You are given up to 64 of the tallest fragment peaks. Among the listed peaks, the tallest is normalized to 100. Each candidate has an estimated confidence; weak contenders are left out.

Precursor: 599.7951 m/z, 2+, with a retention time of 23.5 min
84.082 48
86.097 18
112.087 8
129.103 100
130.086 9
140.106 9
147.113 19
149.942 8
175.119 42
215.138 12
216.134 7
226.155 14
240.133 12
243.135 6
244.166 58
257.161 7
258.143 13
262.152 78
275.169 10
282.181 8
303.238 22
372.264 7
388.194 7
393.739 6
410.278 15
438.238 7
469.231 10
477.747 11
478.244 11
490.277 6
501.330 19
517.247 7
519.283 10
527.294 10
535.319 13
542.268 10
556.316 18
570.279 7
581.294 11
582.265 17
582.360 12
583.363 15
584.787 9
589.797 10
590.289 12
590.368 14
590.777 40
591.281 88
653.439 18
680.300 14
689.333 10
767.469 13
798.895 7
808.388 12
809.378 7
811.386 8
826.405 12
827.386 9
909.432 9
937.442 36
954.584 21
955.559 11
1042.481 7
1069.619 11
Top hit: SGSRYEKESR [near certain, 98%]
Modified residues: none
Elemental formula: C48H79N17O19
Theoretical neutral mass: 1197.5738 Da
Explained intensity: 32%
Taxon: Homo sapiens
Measured neutral mass: 1197.576 Da
What each peak is:
84.082 48 imm(K-NH3)
86.097 18 ?
112.087 8 imm(R-NH3)
129.103 100 ?
130.086 9 ?
140.106 9 ?
147.113 19 ?
149.942 8 ?
175.119 42 y1
215.138 12 ?
216.134 7 ?
226.155 14 ?
240.133 12 ?
243.135 6 ?
244.166 58 ?
257.161 7 ?
258.143 13 ?
262.152 78 y2
275.169 10 ?
282.181 8 ?
303.238 22 ?
372.264 7 ?
388.194 7 b4
393.739 6 ?
410.278 15 ?
438.238 7 ?
469.231 10 b8 2+
477.747 11 ?
478.244 11 ?
490.277 6 ?
501.330 19 ?
517.247 7 ?
519.283 10 y4
527.294 10 ?
535.319 13 ?
542.268 10 ?
556.316 18 ?
570.279 7 ?
581.294 11 ?
582.265 17 ?
582.360 12 ?
583.363 15 ?
584.787 9 ?
589.797 10 ?
590.289 12 ?
590.368 14 ?
590.777 40 ?
591.281 88 parent-NH3 2+
653.439 18 ?
680.300 14 b6
689.333 10 ?
767.469 13 ?
798.895 7 ?
808.388 12 b7
809.378 7 ?
811.386 8 y6
826.405 12 ?
827.386 9 ?
909.432 9 ?
937.442 36 b8
954.584 21 ?
955.559 11 ?
1042.481 7 ?
1069.619 11 ?

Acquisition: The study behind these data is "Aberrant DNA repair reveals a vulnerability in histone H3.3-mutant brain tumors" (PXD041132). The sample analysed here came from Homo sapiens. Experimental condition: strain: U2OS; material: cells (histone gel bands from total extract). enzyme=trypsin. The instrument was Q Exactive HF, and the fragmentation method was HCD.